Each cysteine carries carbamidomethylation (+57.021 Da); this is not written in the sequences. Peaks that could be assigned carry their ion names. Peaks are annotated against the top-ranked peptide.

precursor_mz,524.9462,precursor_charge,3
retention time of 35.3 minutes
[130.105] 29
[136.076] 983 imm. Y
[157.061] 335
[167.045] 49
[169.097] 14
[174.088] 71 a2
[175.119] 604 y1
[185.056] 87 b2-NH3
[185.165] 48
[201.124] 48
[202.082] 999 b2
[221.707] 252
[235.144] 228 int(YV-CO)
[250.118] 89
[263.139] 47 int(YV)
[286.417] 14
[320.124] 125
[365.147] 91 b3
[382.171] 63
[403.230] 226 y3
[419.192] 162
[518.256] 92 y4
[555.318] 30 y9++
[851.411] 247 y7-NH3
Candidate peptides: {"SNYVLKGHRDVQ(+0.98)R": "98%"}
Chemical formula: C67H109N23O21; Calculated mass: 1571.8168 Da; Matched intensity: 75%; Bonds covered: 6 of 12; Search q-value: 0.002; Organism: Homo sapiens; Observed mass: 1571.817 Da; Residues whose order the peaks leave open: S1-N2, L5-R9, V11-Q12

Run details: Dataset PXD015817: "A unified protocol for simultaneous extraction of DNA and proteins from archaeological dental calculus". organism=Homo sapiens. Recorded for this sample: material: archaeological dental calculus. Protein digestion was performed with trypsin. Which instrument? Q Exactive.